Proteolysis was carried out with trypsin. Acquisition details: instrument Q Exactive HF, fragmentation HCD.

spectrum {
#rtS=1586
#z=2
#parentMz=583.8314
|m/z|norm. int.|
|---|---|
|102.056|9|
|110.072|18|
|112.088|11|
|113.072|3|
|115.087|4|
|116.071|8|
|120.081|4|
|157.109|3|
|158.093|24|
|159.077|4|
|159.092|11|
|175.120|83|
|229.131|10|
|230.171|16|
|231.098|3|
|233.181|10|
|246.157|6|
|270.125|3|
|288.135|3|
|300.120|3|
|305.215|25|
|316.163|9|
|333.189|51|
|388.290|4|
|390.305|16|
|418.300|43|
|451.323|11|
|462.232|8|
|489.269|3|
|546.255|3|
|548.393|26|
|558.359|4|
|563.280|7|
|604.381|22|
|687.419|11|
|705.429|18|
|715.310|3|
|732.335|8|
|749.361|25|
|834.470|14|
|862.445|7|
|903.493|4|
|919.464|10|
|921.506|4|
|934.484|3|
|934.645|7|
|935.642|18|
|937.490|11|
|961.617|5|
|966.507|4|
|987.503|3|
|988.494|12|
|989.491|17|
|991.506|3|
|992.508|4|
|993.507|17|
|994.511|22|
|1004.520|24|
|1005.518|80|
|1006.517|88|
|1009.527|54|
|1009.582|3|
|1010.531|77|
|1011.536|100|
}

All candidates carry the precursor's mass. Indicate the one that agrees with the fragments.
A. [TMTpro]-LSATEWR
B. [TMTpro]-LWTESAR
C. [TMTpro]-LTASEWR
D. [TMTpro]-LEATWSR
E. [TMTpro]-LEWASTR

B, peptide [TMTpro]-LWTESAR. For the b and y ions, the match counts are 3 for A, 11 for B, 3 for C, 3 for D and 3 for E.

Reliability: very strong, 99%
Fragment annotation: imm E 102.056; imm R-NH3 112.088; y1-H2O 157.109; y1-NH3 158.093; imm W 159.092; y1 175.120; y2-NH3 229.131; y2 246.157; cleaved tag 305.215; y3-NH3 316.163; y3 333.189; a1 390.305; b1 418.300; y4 462.232; y5-NH3 546.255; y5 563.280; b2 604.381; b3-H2O 687.419; b3 705.429; y6-NH3 732.335; y6 749.361; b4 834.470; b5-H2O 903.493; b5 921.506